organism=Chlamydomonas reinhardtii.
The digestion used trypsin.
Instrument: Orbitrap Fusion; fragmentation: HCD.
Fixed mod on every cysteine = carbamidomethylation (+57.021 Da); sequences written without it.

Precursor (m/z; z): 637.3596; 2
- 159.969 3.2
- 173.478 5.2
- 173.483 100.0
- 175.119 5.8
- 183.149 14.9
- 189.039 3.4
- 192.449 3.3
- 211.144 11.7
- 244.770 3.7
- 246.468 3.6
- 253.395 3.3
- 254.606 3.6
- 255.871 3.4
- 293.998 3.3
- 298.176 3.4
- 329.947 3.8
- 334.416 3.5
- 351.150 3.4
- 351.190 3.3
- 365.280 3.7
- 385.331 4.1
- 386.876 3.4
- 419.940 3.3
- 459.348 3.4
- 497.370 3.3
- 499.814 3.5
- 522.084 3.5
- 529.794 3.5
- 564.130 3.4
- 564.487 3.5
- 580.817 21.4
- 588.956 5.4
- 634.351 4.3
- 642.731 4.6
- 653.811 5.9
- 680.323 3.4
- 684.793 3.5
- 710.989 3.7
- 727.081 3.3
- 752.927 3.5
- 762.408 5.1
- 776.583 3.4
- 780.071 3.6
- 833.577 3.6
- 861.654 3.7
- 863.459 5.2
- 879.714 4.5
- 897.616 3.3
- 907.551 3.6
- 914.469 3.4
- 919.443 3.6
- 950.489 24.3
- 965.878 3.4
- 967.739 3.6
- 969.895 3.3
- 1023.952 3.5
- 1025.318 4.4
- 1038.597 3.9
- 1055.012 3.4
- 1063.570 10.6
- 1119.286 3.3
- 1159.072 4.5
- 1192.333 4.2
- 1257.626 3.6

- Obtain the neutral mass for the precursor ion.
  By the relation M = (m/z − 1.00728) × 2, M is 1272.705 Da.

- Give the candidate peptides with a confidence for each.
  LPLSTQTSASLR - 99%

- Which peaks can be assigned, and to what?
  175.119 -> y(1), 183.149 -> a(2), 211.144 -> b(2), 298.176 -> internal PLS, 580.817 -> y(11)(2+), 634.351 -> y(6), 762.408 -> y(7), 863.459 -> y(8), 950.489 -> y(9), 1063.570 -> y(10)